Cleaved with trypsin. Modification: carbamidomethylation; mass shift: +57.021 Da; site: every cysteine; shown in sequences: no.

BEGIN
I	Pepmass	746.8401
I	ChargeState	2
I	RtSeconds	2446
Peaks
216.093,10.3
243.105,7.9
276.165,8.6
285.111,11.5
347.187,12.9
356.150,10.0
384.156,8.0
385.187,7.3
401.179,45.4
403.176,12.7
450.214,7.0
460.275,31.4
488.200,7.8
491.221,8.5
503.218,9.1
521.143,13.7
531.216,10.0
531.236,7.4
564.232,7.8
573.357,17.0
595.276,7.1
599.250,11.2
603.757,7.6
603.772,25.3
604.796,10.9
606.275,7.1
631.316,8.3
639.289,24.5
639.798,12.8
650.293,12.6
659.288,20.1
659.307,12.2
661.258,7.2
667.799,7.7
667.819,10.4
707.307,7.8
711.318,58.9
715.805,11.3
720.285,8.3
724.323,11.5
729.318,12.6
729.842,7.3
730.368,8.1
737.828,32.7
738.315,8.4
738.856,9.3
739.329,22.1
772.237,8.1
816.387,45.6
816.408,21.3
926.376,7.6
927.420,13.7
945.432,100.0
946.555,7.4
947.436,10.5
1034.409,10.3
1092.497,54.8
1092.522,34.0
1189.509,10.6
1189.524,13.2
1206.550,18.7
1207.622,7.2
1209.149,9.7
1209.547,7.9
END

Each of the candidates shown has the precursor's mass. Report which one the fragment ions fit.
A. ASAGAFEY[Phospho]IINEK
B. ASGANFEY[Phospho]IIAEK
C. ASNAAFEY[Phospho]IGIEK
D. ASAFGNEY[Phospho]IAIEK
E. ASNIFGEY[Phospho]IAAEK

Answer: B, ASGANFEY[Phospho]IIAEK. Per candidate, the matched b and y ions number 4 for A, 12 for B, 2 for C, 6 for D and 3 for E.

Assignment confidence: 99%
Peak identities:
ion	m/z
y3	347.19
y4	460.28
y5	573.36
y6	816.39
y7	945.43
y8	1092.50
y9	1206.55
y9(2+)	603.77
y10(2+)	639.29
y11(2+)	667.80
y12(2+)	711.32
b5	401.18
y7-H2O	927.42
y9-NH3	1189.52
b5-NH3	384.16
b6-NH3	531.22
b7-H2O	659.29
prec-H2O(2+)	737.83
prec-NH3(2+)	738.32